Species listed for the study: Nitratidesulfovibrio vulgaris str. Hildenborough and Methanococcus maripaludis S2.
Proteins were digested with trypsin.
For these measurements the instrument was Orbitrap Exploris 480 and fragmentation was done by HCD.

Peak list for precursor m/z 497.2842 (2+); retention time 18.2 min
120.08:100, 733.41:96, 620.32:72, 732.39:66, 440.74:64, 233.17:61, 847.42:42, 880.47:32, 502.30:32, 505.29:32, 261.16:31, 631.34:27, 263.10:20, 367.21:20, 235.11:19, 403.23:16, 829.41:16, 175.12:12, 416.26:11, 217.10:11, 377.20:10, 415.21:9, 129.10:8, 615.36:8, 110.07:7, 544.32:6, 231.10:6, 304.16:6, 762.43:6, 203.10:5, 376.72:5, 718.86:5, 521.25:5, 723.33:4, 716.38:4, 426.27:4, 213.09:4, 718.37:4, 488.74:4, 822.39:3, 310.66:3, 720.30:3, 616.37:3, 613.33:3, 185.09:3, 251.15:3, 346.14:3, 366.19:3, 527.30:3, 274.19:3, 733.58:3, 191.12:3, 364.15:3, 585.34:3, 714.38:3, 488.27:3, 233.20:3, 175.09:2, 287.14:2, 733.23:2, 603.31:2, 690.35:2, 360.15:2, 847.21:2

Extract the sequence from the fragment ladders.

Precursor m/z 497.2842, charge 2+, neutral mass 992.554 Da.

y ions in order from the C-terminus, measured from water plus a proton (19.018):
y1 175.12: +156.10 = R
y3 377.20: +202.08 = a gap, perhaps A + M, or C + V, or T + T
y4 505.29: +128.09 = K
y5 620.32: +115.03 = D
y6 733.41: +113.09 = L/I
y7 880.47: +147.06 = F
Subtracting the last y ion from MH+: 113.09 = L/I

That gives LFLDK{202.08}R; these steps do not settle the rest. Leu and Ile weigh the same, so both are written L.

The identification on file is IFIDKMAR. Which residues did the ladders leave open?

202.08 Da is MA, whose residues add up to 202.078.
The peptide's calculated mass is 992.548 Da.

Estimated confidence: 99%
Matched peaks: y1 175.12, y3 377.20, y4 505.29, y5 620.32, y5++ 310.66, y6 733.41, y6++ 367.21, y7 880.47, y7++ 440.74, b2 261.16, y4-NH3 488.27, y6-NH3 716.38, b6-NH3++ 366.19, a2 233.17, imm(F) 120.08
Probably co-isolated: FDTEVVRE, 2+, precursor 497.75. Ions: b2 263.10, y2 304.16, b3 364.15, y3 403.23, y4 502.30, y5 631.34, y6 732.39, y7 847.42